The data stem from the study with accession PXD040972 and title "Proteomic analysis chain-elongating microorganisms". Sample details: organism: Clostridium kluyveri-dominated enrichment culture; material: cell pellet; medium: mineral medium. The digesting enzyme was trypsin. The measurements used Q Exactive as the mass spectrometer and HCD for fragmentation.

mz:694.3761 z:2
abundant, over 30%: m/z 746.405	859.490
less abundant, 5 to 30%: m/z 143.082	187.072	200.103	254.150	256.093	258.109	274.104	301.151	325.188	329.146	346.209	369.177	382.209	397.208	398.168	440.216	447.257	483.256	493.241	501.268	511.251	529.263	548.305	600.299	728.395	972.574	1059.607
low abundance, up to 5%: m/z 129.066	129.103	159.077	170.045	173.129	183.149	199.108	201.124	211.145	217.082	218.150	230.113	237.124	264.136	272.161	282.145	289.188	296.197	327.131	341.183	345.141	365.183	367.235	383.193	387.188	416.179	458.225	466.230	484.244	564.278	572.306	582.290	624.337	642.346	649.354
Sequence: AAGESIIPTTTGAAK
Confidence in the match: confident, 99%
Modifications: none
Precursor mass error: +1.6 ppm
Explained intensity: 76%
Measured neutral mass: 1386.738 Da
Residues whose order the peaks leave open: A14-K15
Identified fragments: [(746.405, "y8"), (859.490, "y9"), (187.072, "internal GE"), (1059.607, "y11"), (200.103, "b3"), (529.263, "b6"), (511.251, "b6-H2O"), (143.082, "b2"), (274.104, "internal GES"), (346.209, "y4"), (972.574, "y10"), (548.305, "y6"), (447.257, "y5"), (501.268, "a6"), (329.146, "b4"), (258.109, "internal AGE"), (301.151, "a4"), (256.093, "internal GES-H2O"), (728.395, "y8-H2O"), (398.168, "b5-H2O"), (416.179, "b5"), (649.354, "y7"), (201.124, "y2-NH3"), (211.145, "internal IP"), (159.077, "internal TG"), (218.150, "y2"), (387.188, "internal GESI"), (183.149, "internal IP-CO"), (129.103, "y1-H2O"), (217.082, "internal ES"), (345.141, "internal AGES"), (642.346, "b7"), (129.066, "internal AG"), (458.225, "internal PTTTG"), (289.188, "y3"), (199.108, "internal PT"), (624.337, "b7-H2O"), (230.113, "internal TGA"), (272.161, "y3-NH3")]